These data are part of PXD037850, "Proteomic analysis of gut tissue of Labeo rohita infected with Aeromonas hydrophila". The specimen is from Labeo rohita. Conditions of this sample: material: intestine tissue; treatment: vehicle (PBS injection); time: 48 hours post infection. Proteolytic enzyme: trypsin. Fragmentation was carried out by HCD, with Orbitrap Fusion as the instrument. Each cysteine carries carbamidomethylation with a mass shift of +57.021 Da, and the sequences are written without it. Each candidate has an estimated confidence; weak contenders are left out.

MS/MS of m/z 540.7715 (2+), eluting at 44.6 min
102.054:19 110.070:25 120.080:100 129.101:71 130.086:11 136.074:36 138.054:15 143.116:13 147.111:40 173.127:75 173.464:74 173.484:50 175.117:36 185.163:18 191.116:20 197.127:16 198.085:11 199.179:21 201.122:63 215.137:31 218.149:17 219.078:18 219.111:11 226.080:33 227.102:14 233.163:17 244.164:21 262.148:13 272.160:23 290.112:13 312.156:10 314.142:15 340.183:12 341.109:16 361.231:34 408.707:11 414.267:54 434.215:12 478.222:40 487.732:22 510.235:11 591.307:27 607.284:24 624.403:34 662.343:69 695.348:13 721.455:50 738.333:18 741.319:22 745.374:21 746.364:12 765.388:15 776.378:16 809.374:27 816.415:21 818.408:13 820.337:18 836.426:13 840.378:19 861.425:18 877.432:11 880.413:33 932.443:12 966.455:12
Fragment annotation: {"102.054": "imm(E)", "173.127": "a2", "175.117": "y1", "201.122": "b2", "244.164": "a3", "262.148": "y2", "272.160": "b3", "478.222": "y4", "591.307": "y5", "662.343": "y6", "745.374": "y7-CH4SO", "809.374": "y7", "816.415": "y8-CH4SO", "880.413": "y8"}
Possible sequences:
* SLAM[Oxidation]ALSESR	0.99
Elemental formula: C43H77N13O17S
Theoretical neutral mass: 1079.5281 Da
Matched intensity: 29%
Bond coverage: 7 of 9
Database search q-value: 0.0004